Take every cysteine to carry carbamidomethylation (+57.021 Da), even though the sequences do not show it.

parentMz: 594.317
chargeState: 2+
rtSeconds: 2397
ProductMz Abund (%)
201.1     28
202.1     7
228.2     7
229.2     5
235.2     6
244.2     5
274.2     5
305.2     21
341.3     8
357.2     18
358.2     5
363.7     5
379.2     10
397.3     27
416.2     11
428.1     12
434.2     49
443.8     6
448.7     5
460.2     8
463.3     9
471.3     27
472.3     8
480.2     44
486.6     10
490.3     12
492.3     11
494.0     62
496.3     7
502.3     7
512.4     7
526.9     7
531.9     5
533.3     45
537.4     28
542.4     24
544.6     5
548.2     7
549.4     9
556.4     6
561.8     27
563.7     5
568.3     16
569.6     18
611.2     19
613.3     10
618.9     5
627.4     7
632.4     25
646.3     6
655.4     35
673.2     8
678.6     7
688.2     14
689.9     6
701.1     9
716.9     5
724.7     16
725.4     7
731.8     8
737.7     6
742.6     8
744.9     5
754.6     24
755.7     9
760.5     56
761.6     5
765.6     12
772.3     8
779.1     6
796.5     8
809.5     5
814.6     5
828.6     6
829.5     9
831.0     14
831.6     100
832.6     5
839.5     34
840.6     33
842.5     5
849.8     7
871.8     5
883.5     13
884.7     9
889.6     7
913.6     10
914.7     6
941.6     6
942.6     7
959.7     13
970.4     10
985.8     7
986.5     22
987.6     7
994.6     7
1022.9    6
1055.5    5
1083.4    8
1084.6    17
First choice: DLQAQVVESAK
Est. probability: 0.99
Modified residues: none
Backbone bonds with an ion: 8 of 10
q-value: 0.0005
From protein: Immunoglobulin G-binding protein G (spg, P06654)
Protein positions: 139-149
Organism: Streptococcus sp.
Order not shown by the fragments: D1-L2, A10-K11
What each peak is: 201.1 a2 or y2-17, 229.2 b2, 305.2 y3, 357.2 b3, 358.2 b3+i, 416.2 y8(2+) or y4-18, 428.1 b4, 434.2 y4, 480.2 y9(2+), 533.3 y5, 556.4 b5, 627.4 a6, 632.4 y6, 655.4 b6, 754.6 b7, 755.7 b7+i, 760.5 y7, 761.6 y7+i, 831.6 y8, 832.6 y8+i, 883.5 b8, 941.6 y9-18, 959.7 y9, 970.4 b9

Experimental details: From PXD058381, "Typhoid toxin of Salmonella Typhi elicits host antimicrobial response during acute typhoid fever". The sample was prepared from Homo sapiens. Recorded for this sample: material: blood plasma, immunodepleted of 14 abundant proteins. Proteins were digested with trypsin. Instrument: LTQ Orbitrap Elite (fragmentation by CID). Fragments were measured at unit resolution, so match them within 0.5 m/z.